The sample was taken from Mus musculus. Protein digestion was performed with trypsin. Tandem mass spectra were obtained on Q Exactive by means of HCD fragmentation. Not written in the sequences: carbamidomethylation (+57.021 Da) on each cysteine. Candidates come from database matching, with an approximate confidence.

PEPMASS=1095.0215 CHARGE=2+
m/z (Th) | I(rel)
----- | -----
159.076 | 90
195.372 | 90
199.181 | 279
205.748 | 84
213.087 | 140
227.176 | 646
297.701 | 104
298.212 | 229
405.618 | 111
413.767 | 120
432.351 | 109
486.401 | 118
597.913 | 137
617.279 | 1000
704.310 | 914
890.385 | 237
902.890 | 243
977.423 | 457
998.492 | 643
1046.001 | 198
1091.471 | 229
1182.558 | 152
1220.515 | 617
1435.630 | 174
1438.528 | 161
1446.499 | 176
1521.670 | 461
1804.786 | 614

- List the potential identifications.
  LLASPDASTLENSWSPDEEK
Confidence in the match: confident

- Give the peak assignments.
  159.08 (internal-AS), 199.18 (a2), 213.09 (internal-PD), 227.18 (b2), 298.21 (b3), 617.28 (y5), 704.31 (y6), 890.39 (y7), 902.89 (y16++), 977.42 (y8), 1091.47 (y9), 1220.52 (y10), 1521.67 (y13), 1804.79 (y16)